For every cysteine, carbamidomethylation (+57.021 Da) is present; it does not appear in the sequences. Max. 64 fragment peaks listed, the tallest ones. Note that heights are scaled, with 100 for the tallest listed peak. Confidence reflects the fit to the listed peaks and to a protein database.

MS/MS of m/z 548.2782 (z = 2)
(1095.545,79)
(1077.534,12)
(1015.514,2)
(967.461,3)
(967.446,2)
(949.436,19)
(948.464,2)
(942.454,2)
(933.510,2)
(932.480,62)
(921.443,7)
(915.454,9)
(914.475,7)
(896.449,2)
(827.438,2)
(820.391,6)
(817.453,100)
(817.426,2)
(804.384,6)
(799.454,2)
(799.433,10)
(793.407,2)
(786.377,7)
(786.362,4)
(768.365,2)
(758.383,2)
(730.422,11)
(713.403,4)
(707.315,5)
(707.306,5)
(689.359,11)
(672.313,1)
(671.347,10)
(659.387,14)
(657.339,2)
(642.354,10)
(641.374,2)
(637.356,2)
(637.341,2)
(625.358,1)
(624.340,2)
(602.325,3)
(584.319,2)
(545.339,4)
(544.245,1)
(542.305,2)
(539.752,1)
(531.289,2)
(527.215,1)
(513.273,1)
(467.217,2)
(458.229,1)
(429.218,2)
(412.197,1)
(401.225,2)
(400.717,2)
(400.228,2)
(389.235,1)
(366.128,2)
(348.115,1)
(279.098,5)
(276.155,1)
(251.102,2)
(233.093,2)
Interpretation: YDSANRLEK
Estimated confidence: 0.99
PTMs: none
Calculated monoisotopic mass: 1094.5356 Da
Matched intensity: 77%
Backbone bonds with an ion: 8 of 8
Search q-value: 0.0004
Neutral mass: 1094.542 Da
Termini: one end was not made by the enzyme
Order taken from the database: none
Assignments:
251.102  a2
276.155  y2
279.098  b2
348.115  b3-H2O
366.128  b3
389.235  y3
400.228  y7-H2O++
400.717  y7-NH3++
429.218  int. SANR
458.229  y8-NH3++
539.752  p-NH3++
545.339  y4
641.374  y5-H2O
642.354  y5-NH3
659.387  y5
707.315  b6
713.403  y6-NH3
730.422  y6
799.433  y7-H2O
817.453  y7
820.391  b7
914.475  y8-H2O
915.454  y8-NH3
921.443  a8
932.480  y8
949.436  b8
1095.545  p

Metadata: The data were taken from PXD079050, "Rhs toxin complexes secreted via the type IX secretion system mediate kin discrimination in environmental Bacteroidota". The sample is from Chryseobacterium nematophagum. The sample: material: culture supernatant (secreted proteins); genotype: wild type; time: overnight culture; extract: TCA precipitation. enzyme=trypsin. Data acquired on timsTOF HT.